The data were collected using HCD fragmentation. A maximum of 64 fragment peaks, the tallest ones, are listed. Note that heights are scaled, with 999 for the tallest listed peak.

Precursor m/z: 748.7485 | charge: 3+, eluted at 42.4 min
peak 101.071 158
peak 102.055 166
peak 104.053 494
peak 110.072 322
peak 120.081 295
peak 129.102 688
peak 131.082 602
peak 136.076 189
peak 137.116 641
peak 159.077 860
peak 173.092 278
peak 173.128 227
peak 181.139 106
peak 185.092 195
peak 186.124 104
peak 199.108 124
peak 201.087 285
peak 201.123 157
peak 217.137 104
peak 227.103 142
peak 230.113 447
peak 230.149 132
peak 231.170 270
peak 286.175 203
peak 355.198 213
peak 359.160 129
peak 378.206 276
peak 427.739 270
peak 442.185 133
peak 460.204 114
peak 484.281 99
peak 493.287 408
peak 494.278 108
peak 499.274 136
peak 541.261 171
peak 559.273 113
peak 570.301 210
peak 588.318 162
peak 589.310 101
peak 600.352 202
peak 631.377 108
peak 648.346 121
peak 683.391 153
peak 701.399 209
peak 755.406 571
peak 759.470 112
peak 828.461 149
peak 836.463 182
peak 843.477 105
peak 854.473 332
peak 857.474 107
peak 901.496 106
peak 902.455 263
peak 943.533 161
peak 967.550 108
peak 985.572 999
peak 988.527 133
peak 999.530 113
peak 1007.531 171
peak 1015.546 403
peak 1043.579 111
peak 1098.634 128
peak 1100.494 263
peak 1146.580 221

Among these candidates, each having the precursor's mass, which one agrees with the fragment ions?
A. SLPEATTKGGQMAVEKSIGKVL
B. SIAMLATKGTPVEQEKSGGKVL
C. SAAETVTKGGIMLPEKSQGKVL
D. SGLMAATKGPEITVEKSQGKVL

C, i.e. SAAETVTKGGIMLPEKSQGKVL.

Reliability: 0.99
Assigned peaks: {"231.170": "y2+", "631.377": "y6+", "759.470": "y7+", "985.572": "y9+", "493.287": "y9++", "1098.634": "y10+", "843.477": "y16++", "943.533": "y18++", "1043.579": "y20++", "159.077": "b2+", "230.113": "b3+", "359.160": "b4+", "460.204": "b5+", "559.273": "b6+", "902.455": "b10+", "1015.546": "b11+", "1146.580": "b12+", "1007.531": "b20++", "967.550": "y9-H2O+", "484.281": "y9-H2O++", "442.185": "b5-H2O+", "541.261": "b6-H2O+", "499.274": "b11-H2O++", "131.082": "a2+", "173.092": "internal AE-CO", "173.128": "internal TV-CO", "186.124": "internal KG", "199.108": "internal PE-CO", "201.087": "internal AE", "201.123": "internal TV", "227.103": "internal PE", "230.149": "internal TK", "355.198": "internal PEK", "101.071": "immonium Q", "102.055": "immonium E", "104.053": "immonium M"}